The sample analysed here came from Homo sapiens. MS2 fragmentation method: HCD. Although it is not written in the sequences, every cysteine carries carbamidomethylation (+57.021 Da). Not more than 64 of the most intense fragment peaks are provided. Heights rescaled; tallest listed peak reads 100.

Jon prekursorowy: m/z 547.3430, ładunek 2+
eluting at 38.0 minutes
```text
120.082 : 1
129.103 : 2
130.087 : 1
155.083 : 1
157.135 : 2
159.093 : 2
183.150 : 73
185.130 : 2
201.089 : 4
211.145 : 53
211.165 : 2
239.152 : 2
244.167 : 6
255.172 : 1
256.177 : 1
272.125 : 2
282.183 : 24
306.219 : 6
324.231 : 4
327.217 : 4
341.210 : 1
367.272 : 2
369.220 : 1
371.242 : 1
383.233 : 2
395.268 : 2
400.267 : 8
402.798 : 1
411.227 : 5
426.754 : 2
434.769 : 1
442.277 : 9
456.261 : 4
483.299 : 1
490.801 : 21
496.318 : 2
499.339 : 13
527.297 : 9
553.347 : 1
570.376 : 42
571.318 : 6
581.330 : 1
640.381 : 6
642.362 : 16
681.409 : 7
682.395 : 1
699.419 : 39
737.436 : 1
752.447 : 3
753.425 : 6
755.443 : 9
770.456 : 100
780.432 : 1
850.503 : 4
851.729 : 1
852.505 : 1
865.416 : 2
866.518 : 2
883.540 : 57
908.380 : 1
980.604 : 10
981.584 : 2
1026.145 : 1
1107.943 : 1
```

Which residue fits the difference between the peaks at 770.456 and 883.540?
A residue mass of 113.084, that of leucine or isoleucine (L/I), matches the observed gap of 113.084.

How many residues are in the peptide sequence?
Residue count: 10.

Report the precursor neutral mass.
Using (m/z − 1.00728) × 2, the mass is 1092.671 Da.

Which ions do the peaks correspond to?
y(7): 770.456
a(2): 183.150
y(8): 883.540
b(2): 211.145
y(5): 570.376
y(6): 699.419
int(PLA): 282.183
y(9)++: 490.801
y(4): 499.339
y(9): 980.604
y(8)++: 442.277
y(3): 400.267
y(6)-H2O: 681.409
y(2): 244.167
y(7)-NH3: 753.425
b(3)-H2O: 306.219
int(PLAE): 411.227
int(AVR): 327.217
b(3): 324.231
int(EAVR): 456.261
int(AE): 201.089
y(7)-H2O: 752.447
b(4): 395.268
y(1)-H2O: 129.103
a(4): 367.272
int(AEA): 272.125
int(LA): 185.130
int(LA-CO): 157.135
y(8)-NH3: 866.518
y(5)-NH3: 553.347
y(6)-H2O++: 341.210
int(PLAEAV): 581.330
y(1)-NH3: 130.087
y(6)-NH3: 682.395
int(VR): 256.177

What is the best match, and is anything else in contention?
1. LPLAEAVRPK (high)

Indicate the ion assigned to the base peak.
For m/z 770.456, the assignment is y(7): the last 7 residues (AEAVRPK), charge 1+.

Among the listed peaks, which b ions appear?
b2, b3 and b4.

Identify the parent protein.
Synapse-associated protein 1 (SYAP1, Q96A49), residues 238 to 247.